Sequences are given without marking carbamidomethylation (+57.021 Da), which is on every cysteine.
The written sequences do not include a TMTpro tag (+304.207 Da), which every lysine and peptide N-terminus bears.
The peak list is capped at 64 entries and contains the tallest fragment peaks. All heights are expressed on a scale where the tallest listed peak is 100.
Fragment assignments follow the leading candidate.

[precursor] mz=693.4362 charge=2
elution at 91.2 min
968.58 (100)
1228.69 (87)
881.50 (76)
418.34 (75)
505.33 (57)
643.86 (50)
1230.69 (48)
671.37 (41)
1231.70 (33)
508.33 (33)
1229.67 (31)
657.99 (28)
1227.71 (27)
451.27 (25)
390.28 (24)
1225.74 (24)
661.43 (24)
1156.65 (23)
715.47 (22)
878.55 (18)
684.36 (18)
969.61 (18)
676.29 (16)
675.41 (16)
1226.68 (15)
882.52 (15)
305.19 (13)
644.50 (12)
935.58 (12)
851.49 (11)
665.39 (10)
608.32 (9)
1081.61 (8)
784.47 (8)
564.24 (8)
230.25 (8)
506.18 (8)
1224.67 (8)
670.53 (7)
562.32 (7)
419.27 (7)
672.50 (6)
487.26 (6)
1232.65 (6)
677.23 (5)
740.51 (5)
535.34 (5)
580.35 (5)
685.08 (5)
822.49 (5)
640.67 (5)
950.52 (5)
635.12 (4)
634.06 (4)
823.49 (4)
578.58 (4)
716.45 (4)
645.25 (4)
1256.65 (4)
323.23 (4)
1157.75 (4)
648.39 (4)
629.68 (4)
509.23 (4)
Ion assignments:
- a1, 390.28
- b1, 418.34
- b1 iso1, 419.27
- y1, 451.27
- b2-18, 487.26
- b2, 505.33
- b2 iso1, 506.18
- y2, 508.33
- y2 iso1, 509.23
- y3, 671.37
- y3 iso1, 672.50
- prec-18^2+, 684.36
- b4, 715.47
- b4 iso1, 716.45
- y4, 784.47
- b5, 878.55
- y5, 881.50
- y5 iso1, 882.52
- b6, 935.58
- y6-18, 950.52
- y6, 968.58
- y6 iso1, 969.61
Suggested sequence: ISPIYGK
Est. probability: 0.99
Mods: only the fixed ones
Calculated mass: 1384.8575 Da
Error: +0.2 ppm
Explained intensity: 49%
Bond coverage: 6 of 6
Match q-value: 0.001
Source protein: Fanconi anemia group J protein (BRIP1, Q9BX63)
Neutral mass: 1384.858 Da

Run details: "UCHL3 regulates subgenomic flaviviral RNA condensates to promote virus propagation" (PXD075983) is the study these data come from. The sample material stems from Homo sapiens. The sample: strain: HEK293; material: streptavidin pulldown of cell lysate; extract: biotinylated proteins (BASU proximity labelling, streptavidin enrichment); mixed conditions: ZIKV sfRNA-BoxB or control RNA motif, Zika virus or mock infection. The proteins were cleaved with trypsin. The mass spectrometer used was Q Exactive HF, with CID as the fragmentation method. Low-resolution MS/MS; allow 0.5 m/z on fragment masses.